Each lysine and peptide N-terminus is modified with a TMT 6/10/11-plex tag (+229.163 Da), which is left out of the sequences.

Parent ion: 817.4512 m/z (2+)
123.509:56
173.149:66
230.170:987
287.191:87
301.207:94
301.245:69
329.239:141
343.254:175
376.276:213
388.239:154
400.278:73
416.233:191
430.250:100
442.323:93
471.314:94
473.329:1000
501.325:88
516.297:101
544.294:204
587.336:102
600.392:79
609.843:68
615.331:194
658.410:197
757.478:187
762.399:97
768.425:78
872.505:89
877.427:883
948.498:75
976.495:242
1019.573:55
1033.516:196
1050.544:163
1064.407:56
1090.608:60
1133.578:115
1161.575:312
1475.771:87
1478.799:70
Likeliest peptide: GEQAFDVGQPK, probability 0.99
Modified residues: only the fixed ones | Formula: C67[13C]8H118N16[15N]2O22 | Share of listed intensity explained: 79% | Backbone bonds with an ion: 10 of 10 | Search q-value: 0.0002 | From protein: Cation-independent mannose-6-phosphate receptor (IGF2R, B1H0W0) | Location: 240-250 | Protein's organism: Canis lupus | Precursor neutral mass: 1632.888 Da
Peak annotations: intact tag at 230.170 | b1 at 287.191 | y1 at 376.276 | a2 at 388.239 | b2 at 416.233 | y2 at 473.329 | a3 at 516.297 | b3 at 544.294 | a4 at 587.336 | y9 2+ at 609.843 | b4 at 615.331 | y4 at 658.410 | y5 at 757.478 | b5 at 762.399 | y6 at 872.505 | b6 at 877.427 | a7 at 948.498 | b7 at 976.495 | y7 at 1019.573 | b8 at 1033.516 | y8 at 1090.608 | a9 at 1133.578 | b9 at 1161.575

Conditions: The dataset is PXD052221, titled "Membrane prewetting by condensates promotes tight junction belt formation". The specimen is from Canis lupus familiaris. The peptides result from digestion with trypsin. Measured on Orbitrap Fusion Lumos.